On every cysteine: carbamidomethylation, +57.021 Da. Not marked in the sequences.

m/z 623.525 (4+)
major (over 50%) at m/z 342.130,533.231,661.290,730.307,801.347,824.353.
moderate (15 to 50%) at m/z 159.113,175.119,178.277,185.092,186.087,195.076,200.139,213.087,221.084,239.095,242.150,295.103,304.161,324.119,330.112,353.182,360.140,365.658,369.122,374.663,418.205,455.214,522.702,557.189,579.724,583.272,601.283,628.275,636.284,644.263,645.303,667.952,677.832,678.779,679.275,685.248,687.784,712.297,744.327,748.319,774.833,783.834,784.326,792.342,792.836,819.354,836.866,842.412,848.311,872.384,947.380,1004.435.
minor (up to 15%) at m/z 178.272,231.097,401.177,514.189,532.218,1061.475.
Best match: ETELQM(+15.99)AANLQANNVYQDNER + an aluminium ion in place of three protons (+23.958 Da) (site open)
Match confidence: 90%
Protein match: DNA replication licensing factor MCM6 (MCM6, P53091)
Protein positions: 479-499
Protein's organism: Saccharomyces cerevisiae
Observed mass: 2490.071 Da
Fragment assignments: 175.119 [y1], 186.087 [int AN], 213.087 [b2-H2O], 231.097 [b2], 242.150 [int LQ], 304.161 [y2], 342.130 [b3-H2O], 360.140 [b3], 401.177 [y3-NH3], 418.205 [y3], 455.214 [b4-H2O], 522.702 [y8-NH3++], 557.189 [y4], 579.724 [y9-NH3++], 583.272 [b5-H2O], 601.283 [b5], 678.779 [y11-H2O++], 679.275 [y11-NH3++], 685.248 [y5], 687.784 [y11++], 730.307 [b6-H2O], 744.327 [y12++], 748.319 [b6], 792.342 [y13-H2O++], 792.836 [y13-NH3++], 801.347 [y13++], 819.354 [b7], 836.866 [y14++], 848.311 [y6], 872.384 [y15++], 947.380 [y7], 1004.435 [b9]

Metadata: Species: Saccharomyces cerevisiae. BS3-crosslinked complex, glycerol gradient purified, acetone precipitated, reduced, alkylated, LysC/trypsin digested, C18 StageTip desalted, Superdex 30 SEC fractionated; nanoLC-MS/MS on Orbitrap Fusion Lumos. Sample conditions: run type: fraction series; material: purified MCM2-7 double hexamer-Sld3/Sld7 protein complex; treatment: BS3 crosslinking; dose: 5 mM BS3; extract: tryptic peptides, size exclusion enriched crosslinked peptides; fraction: SEC fraction 9. Peptides were produced with trypsin as the protease. Mass spectrometer used: Orbitrap Fusion Lumos.